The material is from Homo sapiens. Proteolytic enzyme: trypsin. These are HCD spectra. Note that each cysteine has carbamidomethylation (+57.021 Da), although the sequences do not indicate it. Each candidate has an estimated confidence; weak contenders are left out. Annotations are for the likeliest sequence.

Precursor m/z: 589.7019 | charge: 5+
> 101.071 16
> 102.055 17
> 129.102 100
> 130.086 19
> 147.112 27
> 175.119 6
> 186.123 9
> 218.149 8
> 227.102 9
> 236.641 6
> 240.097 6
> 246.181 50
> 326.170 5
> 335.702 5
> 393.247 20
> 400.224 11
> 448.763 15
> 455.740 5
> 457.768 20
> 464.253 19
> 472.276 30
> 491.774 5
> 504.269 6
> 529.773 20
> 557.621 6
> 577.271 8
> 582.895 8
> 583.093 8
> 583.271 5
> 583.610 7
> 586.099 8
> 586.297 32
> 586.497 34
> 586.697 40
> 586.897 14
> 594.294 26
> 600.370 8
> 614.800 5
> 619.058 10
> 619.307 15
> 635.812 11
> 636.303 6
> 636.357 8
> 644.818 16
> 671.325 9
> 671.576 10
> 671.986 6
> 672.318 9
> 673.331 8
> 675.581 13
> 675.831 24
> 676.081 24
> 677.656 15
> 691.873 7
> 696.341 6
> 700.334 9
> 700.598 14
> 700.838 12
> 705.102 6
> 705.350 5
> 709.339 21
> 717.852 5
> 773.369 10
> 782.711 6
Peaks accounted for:
147.112	y1 +K
246.181	y2 +V
472.276	y4 +PE
236.641	y4++
600.370	y5 +K
393.247	y7++ +GK
457.768	y8++ +E
673.331	y17+++
335.702	b5++
400.224	b6++ +E
464.253	b7++ +Q
529.773	b8++ +M
594.294	b9++ +E
644.818	b10++ +T
709.339	b11++ +E
773.369	b12++ +Q
677.656	b16+++
129.102	y1-H2O
130.086	y1-NH3
448.763	y8-H2O++
691.873	y12-NH3++
455.740	b7-NH3++
635.812	b10-H2O++
636.303	b10-NH3++
700.334	b11-H2O++
586.099	prec-H2O^5
586.297	prec-NH3^5
186.123	internal GK
227.102	internal PE
326.170	internal PEV
101.071	Q immonium
102.055	E immonium
586.497	prec-NH3^5 isotope
586.697	prec-NH3^5 2nd isotope
586.897	prec-NH3^5 3rd isotope
700.838	b11-H2O++ isotope
Assignment: KRKQEEQMETEQQNKDEGKKPEVK
Match probability: 99%
Calculated monoisotopic mass: 2943.4720 Da
Mass error: +0.4 ppm
Backbone bonds with an ion: 14 of 23
Taxon: Homo sapiens
Stretches of unproven order: K1-E5, Q13-D16, G18-K19, P21-E22